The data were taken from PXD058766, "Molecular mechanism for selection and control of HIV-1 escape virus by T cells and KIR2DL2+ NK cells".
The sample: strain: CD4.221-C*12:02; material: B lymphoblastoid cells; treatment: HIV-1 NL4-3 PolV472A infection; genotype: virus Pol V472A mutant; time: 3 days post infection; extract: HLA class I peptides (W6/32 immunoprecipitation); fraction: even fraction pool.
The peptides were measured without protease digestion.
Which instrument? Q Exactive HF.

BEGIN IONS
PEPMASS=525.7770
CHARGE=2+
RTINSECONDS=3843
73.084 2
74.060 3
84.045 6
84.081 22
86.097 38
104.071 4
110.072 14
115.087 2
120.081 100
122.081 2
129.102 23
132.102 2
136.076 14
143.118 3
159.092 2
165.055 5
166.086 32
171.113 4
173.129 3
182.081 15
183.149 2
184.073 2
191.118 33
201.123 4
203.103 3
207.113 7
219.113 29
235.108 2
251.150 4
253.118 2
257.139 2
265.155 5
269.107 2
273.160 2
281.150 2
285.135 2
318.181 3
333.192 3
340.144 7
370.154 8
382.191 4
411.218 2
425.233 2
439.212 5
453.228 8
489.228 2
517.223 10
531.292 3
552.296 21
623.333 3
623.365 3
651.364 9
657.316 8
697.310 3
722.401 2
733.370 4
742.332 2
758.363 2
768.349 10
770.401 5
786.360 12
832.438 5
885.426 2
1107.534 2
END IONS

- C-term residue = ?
  Tyrosine (Y).

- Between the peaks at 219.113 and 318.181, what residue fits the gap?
  With a residue mass of 99.068, valine (V) matches the gap of 99.068.

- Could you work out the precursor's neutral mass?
  1049.539 Da, the result of (m/z minus 1.00728) times 2.

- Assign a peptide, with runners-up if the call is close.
  FAVAMHLVY
Match confidence: 0.99

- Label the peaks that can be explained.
  y1 = 182.081 | y2 = 281.150 | y4 = 531.292 | y6 = 733.370 | y7 = 832.438 | b2 = 219.113 | b3 = 318.181 | b6 = 657.316 | b7 = 770.401 | a2 = 191.118 | AV-CO internal = 143.118 | AV internal = 171.113 | HL internal = 251.150 | MH internal = 269.107 | AMH internal = 340.144 | MHL internal = 382.191 | VAMH internal = 439.212 | AMHL internal = 453.228 | imm. L/I = 86.097 | imm. H = 110.072 | imm. F = 120.081 | imm. Y = 136.076

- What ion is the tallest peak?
  The ion at m/z 120.081 is imm. F, corresponding to the immonium ion of phenylalanine.

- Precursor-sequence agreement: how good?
  The mass error is +2.5 ppm, as the calculated m/z is 525.7757.

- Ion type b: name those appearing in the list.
  b2, b3, b6 and b7.

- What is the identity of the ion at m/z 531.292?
  The ion y4 gives the peak at m/z 531.292; it corresponds to the last 4 residues (HLVY), charge 1+.